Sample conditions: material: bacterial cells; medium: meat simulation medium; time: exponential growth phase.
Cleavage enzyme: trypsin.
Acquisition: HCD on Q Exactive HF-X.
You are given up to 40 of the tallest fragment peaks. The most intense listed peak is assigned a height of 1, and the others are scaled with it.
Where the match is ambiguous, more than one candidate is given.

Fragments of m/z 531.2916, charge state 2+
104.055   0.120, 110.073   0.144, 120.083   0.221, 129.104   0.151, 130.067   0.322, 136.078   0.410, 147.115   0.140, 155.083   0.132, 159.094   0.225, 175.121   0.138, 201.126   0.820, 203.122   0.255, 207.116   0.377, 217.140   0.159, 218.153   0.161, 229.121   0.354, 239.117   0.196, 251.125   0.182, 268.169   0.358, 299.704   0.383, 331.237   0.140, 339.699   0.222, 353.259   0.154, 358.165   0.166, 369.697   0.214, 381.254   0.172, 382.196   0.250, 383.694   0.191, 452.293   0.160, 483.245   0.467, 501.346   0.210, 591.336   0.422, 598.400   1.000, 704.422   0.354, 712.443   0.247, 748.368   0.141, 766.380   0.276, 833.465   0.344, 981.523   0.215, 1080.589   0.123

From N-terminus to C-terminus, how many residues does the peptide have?
Peptide length = 9 residues.

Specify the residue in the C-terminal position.
R = arginine.

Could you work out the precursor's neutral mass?
1060.569 Da, where the mass equals 2 times (m/z − 1.00728).

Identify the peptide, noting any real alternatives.
DLEITAMIR
Probability: 90%
Other candidates: none close

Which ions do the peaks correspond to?
imm M: 104.055
y1: 175.121
a2: 201.126
b2: 229.121
b3: 358.165
y5: 591.336
y6: 704.422
y7: 833.465
Probably mixed in: MIHTPWLNPGLLAK, charge 3, m/z 530.97; its peaks: y1 147.115, y2 218.153, y3 331.237, b3 382.196, b4 483.245, y5 501.346, y6 598.400, y7 712.443, b6 766.380